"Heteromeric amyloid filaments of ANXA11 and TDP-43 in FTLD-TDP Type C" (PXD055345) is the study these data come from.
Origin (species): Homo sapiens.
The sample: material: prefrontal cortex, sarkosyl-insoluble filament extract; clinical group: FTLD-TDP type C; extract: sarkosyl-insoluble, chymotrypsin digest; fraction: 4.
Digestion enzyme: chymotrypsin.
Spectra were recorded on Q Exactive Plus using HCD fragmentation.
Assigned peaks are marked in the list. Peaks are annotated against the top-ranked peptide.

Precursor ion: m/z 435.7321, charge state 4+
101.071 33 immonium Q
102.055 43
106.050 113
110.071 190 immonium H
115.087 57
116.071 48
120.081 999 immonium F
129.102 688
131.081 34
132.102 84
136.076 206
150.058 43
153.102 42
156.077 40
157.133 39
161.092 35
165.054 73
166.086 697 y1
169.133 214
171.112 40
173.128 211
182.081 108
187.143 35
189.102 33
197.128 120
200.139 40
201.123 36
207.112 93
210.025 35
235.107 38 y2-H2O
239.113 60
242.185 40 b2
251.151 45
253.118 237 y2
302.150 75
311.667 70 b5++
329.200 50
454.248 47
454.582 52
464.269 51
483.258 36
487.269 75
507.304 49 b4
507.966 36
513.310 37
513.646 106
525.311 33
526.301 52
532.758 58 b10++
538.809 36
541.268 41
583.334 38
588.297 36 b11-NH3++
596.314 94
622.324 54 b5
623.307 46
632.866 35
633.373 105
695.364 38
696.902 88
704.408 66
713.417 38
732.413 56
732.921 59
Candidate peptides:
1) LKQHN[Deamidated]SGPNSKPVVSF (0.80)
2) LKQHNSGPN[Deamidated]SKPVVSF (0.05)
From protein: Succinate--CoA ligase [ADP/GDP-forming] subunit alpha, mitochondrial (SUCLG1, P53597) | Position in protein: 270-285 | Taxon: Homo sapiens | Precursor neutral mass: 1738.899 Da